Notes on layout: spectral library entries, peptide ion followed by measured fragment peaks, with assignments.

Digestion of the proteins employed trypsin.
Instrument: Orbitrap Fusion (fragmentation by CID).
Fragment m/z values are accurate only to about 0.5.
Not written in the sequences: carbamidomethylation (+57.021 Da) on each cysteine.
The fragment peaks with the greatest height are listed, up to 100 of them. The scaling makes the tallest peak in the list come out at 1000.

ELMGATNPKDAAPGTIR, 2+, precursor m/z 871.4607
685.40(1000) = y(7)
1025.64(913) = y(10)
862.64(676) = precursor-18(2+)
543.45(641) = y(5)
750.53(460) = y(15)(2+)
565.87(454)
800.42(431) = y(8)
1026.57(364) = y(10) 13C
614.42(348) = y(6)
1057.44(332) = b(10)
1139.68(324) = y(11)
853.63(301)
686.46(292) = y(7) 13C
1240.69(254) = y(12)
1199.59(219) = b(12)
544.47(174) = y(5) 13C
801.44(150) = y(8) 13C
807.64(139)
1241.74(130) = y(12) 13C
484.20(111) = b(5)-18
1058.43(110) = b(10) 13C
843.37(104)
1128.50(104) = b(11)
513.47(95) = y(10)(2+)
1368.77(94) = y(14)
413.25(93) = b(4)-18
585.34(93) = b(6)-18
1130.59(92)
464.64(89) = y(9)(2+)
1040.79(87)
356.25(85) = b(3)-18
928.56(71) = y(9)
840.61(71)
1122.64(70) = y(11)-17
681.55(69)
700.41(68) = b(7)-17
742.28(66)
1039.44(66) = b(10)-18
1183.02(65)
633.69(65)
1200.66(63) = b(12) 13C
1140.49(63) = y(11) 13C
1027.57(62)
667.75(61)
682.45(60)
446.32(57) = y(4)
626.04(57)
526.25(56)
1456.59(56)
1064.70(55)
1311.59(55)
671.25(49)
621.22(45)
456.52(45)
1295.94(45)
1369.71(43) = y(14) 13C
483.41(42)
502.52(42)
568.39(42)
657.07(41)
414.09(41)
806.89(41)
326.24(40)
1123.42(40)
607.26(39)
567.11(38)
738.91(36)
957.34(36)
699.24(35) = b(7)-18
1083.16(35)
587.33(35)
557.38(34)
815.45(33)
598.72(33)
570.70(32)
1023.21(31)
929.45(31) = y(9) 13C
475.37(31)
636.34(31)
361.08(30)
819.83(29)
672.25(29)
1500.59(28)
655.43(27)
491.32(27)
855.37(26)
1021.35(26)
676.01(26)
465.30(26)
854.34(25)
597.46(25) = y(6)-17
946.90(25)
1501.93(25)
400.14(25)
1181.51(25) = b(12)-18
458.28(25)
1007.54(24) = y(10)-18
1113.33(24)
757.45(24)
827.01(24)
Probability correct: 0.99